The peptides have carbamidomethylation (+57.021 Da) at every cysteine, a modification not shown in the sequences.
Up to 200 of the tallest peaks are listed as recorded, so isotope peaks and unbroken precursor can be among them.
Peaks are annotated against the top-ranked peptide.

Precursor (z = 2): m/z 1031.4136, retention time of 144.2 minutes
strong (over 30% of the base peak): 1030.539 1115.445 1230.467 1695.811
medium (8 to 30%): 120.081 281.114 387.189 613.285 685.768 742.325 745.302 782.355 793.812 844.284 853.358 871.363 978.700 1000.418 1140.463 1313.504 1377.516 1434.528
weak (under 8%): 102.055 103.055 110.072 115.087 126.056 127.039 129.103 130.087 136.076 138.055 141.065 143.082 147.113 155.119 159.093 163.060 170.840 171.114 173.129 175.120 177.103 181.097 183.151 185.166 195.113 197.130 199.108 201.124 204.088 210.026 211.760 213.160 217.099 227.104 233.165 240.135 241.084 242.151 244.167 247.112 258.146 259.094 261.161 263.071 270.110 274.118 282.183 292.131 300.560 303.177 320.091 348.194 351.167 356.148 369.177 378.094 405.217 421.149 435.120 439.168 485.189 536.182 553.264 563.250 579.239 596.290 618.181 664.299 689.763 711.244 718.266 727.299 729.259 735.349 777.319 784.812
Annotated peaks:
102.055  imm(E)
120.081  imm(F)
173.129  int(SL-CO)
199.108  int(EP-CO)
201.124  int(SL)
227.104  int(EP)
233.165  int(LF-CO)
240.135  b2-H2O
241.084  int(EE-H2O)
258.146  b2
259.094  int(EE)
261.161  int(LF)
263.071  int(DM[Oxidation])
274.118  int(GFS-H2O)
281.114  y2
292.131  int(GFS)
320.091  int(DM[Oxidation]G)
348.194  int(FSL)
356.148  int(EEP)
369.177  b3-H2O
387.189  b3
405.217  int(GFSL)
435.120  int(DDM[Oxidation]G)
439.168  int(M[Oxidation]GFS)
485.189  int(EEPE)
613.285  b5
729.259  int(PEEEED)
742.325  b6
853.358  b7-H2O
871.363  b7
1000.418  b8
1115.445  b9
1230.467  b10
1313.504  b11-CH4SO
1377.516  b11
1434.528  b12
First choice: KEEPEEEEDDM[Oxidation]GFSLFD
Reliability: 0.99
Runners-up: none found
Elemental formula: C87H124N18O38S
Monoisotopic mass: 2060.8045 Da
Share of listed intensity explained: 54%
Backbone bonds with an ion: 11 of 16
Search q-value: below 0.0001
Source protein: 60S ribosomal protein P1 (A0A0F6VX85)
Residues: 102-118
Species: Toxoplasma gondii

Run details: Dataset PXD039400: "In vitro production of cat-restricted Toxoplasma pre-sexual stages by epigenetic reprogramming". The study's record names Homo sapiens and Toxoplasma gondii RH. Experimental condition: strain: RH AP2XII-1 mAID / AP2XI-2 mAID; material: infected human foreskin fibroblast cells; genotype: AP2XII-1 and AP2XI-2 conditional double knockdown (auxin-inducible degron); treatment: indole-3-acetic acid (AP2 depletion); time: 48 h; medium: DMEM with 10% fetal bovine serum. The proteins had been digested by trypsin. The mass spectrometer used for acquisition was Q Exactive HF.